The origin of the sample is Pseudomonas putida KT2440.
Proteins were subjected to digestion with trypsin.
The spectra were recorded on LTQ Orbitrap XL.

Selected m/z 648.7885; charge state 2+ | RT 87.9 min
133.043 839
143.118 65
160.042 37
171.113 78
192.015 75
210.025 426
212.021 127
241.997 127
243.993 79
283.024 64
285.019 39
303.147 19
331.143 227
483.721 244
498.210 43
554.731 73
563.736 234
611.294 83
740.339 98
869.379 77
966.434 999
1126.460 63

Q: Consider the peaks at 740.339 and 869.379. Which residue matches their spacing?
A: Peak-to-peak difference 129.040; matches glutamate (E), residue mass 129.043.

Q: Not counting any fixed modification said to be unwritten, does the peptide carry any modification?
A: Yes, report carbamidomethylation on C3 and carbamidomethylation on C8.

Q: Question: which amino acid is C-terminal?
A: Arginine (R)

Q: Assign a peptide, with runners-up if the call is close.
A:
1. VAC[Carbamidomethyl]PEEIC[Carbamidomethyl]YR	0.99

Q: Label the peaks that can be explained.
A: 498.210 = y3 +C[Carbamidomethyl]YR, 611.294 = y4 +I, 740.339 = y5 +E, 869.379 = y6 +E, 966.434 = y7 +P, 483.721 = y7^2+, 1126.460 = y8 +C[Carbamidomethyl], 563.736 = y8^2+, 171.113 = b2 +VA, 331.143 = b3 +C[Carbamidomethyl], 554.731 = y8-18^2+, 143.118 = a2, 303.147 = a3, 133.043 = Imm-C(cam)

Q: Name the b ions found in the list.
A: b2 and b3.